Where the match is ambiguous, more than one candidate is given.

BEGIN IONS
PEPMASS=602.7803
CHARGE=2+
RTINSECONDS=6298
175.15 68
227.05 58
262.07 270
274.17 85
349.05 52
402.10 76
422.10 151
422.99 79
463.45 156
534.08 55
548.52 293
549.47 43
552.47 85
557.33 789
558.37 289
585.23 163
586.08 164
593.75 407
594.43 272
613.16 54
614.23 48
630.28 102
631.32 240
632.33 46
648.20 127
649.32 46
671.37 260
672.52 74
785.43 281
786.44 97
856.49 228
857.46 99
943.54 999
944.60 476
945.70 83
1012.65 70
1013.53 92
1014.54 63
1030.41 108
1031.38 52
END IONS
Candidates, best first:
1. TC(+57.02)SANNPWVR, 99%
Modifications: carbamidomethylation on C2
Calculated monoisotopic mass: 1203.5455 Da
Intensity explained: 77%
Backbone bonds with an ion: 8 of 9
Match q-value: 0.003
Protein's organism: Amphora coffeiformis
Neutral mass: 1203.546 Da
Residues the ladder does not order: P7-W8
Identified fragments: [(175.15, "y1+"), (262.07, "b2+"), (274.17, "y2+"), (349.05, "b3+"), (402.10, "b4-H2O+"), (463.45, "y8-H2O++"), (534.08, "b5+"), (552.47, "y9++"), (557.33, "y4+"), (558.37, "y4+ isotope"), (593.75, "prec-H2O++"), (630.28, "b6-H2O+"), (631.32, "b6-NH3+"), (632.33, "b6-NH3+ isotope"), (648.20, "b6+"), (649.32, "b6+ isotope"), (671.37, "y5+"), (672.52, "y5+ isotope"), (785.43, "y6+"), (786.44, "y6+ isotope"), (856.49, "y7+"), (857.46, "y7+ isotope"), (943.54, "y8+"), (944.60, "y8+ isotope"), (1030.41, "b9+"), (1031.38, "b9+ isotope")]

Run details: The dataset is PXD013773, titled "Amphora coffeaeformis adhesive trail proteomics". Sample: Amphora coffeiformis. The peptides result from digestion with trypsin. Fragments were measured at unit resolution, so match them within 0.5 m/z.